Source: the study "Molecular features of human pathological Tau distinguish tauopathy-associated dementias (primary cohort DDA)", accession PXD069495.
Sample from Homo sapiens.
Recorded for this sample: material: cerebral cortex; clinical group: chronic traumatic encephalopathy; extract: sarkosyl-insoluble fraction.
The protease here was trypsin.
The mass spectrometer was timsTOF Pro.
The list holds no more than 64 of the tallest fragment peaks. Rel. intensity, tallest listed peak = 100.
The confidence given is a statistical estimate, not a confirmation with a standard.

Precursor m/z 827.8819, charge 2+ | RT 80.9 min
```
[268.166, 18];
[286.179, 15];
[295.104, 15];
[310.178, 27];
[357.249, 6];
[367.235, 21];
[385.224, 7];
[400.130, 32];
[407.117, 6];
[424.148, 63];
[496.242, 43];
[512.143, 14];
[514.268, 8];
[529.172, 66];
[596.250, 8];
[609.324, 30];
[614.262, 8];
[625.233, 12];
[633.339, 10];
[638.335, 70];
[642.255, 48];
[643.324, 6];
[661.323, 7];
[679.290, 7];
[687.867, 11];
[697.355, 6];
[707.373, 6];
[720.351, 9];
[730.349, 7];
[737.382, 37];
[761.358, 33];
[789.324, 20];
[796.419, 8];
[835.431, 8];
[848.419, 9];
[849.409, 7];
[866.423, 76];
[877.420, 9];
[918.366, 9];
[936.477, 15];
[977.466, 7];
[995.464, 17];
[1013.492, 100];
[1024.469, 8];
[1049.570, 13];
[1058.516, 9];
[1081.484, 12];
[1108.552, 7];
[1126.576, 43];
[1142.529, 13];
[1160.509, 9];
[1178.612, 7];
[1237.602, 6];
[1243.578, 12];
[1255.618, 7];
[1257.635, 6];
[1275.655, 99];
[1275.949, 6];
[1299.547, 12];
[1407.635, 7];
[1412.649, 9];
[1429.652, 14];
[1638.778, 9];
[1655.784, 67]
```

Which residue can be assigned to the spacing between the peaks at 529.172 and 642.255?
Taking the difference yields 113.083, in agreement with leucine or isoleucine (L/I), residue mass 113.084.

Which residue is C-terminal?
K = lysine.

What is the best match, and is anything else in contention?
(pyro)-QNC(pam)ELFEQLGEYK [0.99]

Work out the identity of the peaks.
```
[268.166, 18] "?";
[286.179, 15] "?";
[295.104, 15] "?";
[310.178, 27] "y2";
[357.249, 6] "?";
[367.235, 21] "?";
[385.224, 7] "?";
[400.130, 32] "b3";
[407.117, 6] "?";
[424.148, 63] "?";
[496.242, 43] "y4";
[512.143, 14] "b4-NH3";
[514.268, 8] "?";
[529.172, 66] "b4";
[596.250, 8] "?";
[609.324, 30] "y5";
[614.262, 8] "a5";
[625.233, 12] "b5-NH3";
[633.339, 10] "?";
[638.335, 70] "?";
[642.255, 48] "b5";
[643.324, 6] "?";
[661.323, 7] "?";
[679.290, 7] "?";
[687.867, 11] "?";
[697.355, 6] "?";
[707.373, 6] "?";
[720.351, 9] "y6-NH3";
[730.349, 7] "?";
[737.382, 37] "y6";
[761.358, 33] "?";
[789.324, 20] "b6";
[796.419, 8] "?";
[835.431, 8] "?";
[848.419, 9] "y7-H2O";
[849.409, 7] "?";
[866.423, 76] "y7";
[877.420, 9] "?";
[918.366, 9] "b7";
[936.477, 15] "?";
[977.466, 7] "?";
[995.464, 17] "?";
[1013.492, 100] "y8";
[1024.469, 8] "?";
[1049.570, 13] "?";
[1058.516, 9] "?";
[1081.484, 12] "?";
[1108.552, 7] "?";
[1126.576, 43] "y9";
[1142.529, 13] "?";
[1160.509, 9] "?";
[1178.612, 7] "?";
[1237.602, 6] "y10-H2O";
[1243.578, 12] "?";
[1255.618, 7] "y10";
[1257.635, 6] "?";
[1275.655, 99] "?";
[1275.949, 6] "?";
[1299.547, 12] "?";
[1407.635, 7] "?";
[1412.649, 9] "y11-NH3";
[1429.652, 14] "y11";
[1638.778, 9] "?";
[1655.784, 67] "?"
```

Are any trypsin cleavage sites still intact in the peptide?
No.

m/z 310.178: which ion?
What appears at m/z 310.178 is y2, namely the last 2 residues (YK), charge 1+.